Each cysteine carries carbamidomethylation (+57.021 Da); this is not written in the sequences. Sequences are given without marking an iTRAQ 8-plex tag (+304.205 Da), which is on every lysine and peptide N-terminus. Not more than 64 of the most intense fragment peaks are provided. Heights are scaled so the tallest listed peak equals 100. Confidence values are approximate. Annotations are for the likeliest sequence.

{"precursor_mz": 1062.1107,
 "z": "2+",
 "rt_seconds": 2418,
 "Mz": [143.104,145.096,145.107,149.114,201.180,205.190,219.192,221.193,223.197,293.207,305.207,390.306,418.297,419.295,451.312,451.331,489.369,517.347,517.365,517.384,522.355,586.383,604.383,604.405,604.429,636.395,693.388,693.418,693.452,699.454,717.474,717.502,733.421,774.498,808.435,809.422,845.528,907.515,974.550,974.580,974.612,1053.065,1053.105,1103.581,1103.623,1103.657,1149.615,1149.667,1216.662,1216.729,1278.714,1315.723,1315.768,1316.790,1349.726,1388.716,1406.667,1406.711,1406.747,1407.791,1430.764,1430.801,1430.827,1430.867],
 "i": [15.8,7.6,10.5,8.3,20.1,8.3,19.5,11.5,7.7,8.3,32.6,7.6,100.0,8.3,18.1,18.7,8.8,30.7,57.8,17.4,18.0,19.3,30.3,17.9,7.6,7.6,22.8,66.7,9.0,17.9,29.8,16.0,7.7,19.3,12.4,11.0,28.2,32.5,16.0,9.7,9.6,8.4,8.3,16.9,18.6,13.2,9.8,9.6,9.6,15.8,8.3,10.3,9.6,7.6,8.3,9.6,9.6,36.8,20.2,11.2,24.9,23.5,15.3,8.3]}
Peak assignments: 451.312 y1, 522.355 y2, 636.395 y3, 693.418 y4, 808.435 y5, 907.515 y6, 1349.726 y10, 1406.747 y11, 418.297 b1, 517.365 b2, 604.405 b3, 717.474 b4, 774.498 b5, 845.528 b6, 974.580 b7, 1103.623 b8, 1216.729 b9, 1315.768 b10, 1430.801 b11, 1388.716 y11-H2O, 586.383 b3-H2O, 390.306 a1, 489.369 a2, 1053.105 parent-H2O^2
Possible sequences:
  LVSIGAEEIVDGNAK (prob. 99%)
Modifications: only the fixed ones | Chemical formula: C79[13C]14H159N23[15N]2O30 | Mass error: -1.3 ppm | Explained intensity: 50% | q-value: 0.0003 | Protein's organism: Felis catus | Order not fixed by the main ion series: none

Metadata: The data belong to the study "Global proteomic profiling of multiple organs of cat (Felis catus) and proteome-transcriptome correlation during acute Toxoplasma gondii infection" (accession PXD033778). The sample was sourced from Felis catus. Sample conditions: time: 7 days post-infection. Peptides were produced with trypsin as the protease. Measurements were performed with TripleTOF 5600 as the instrument.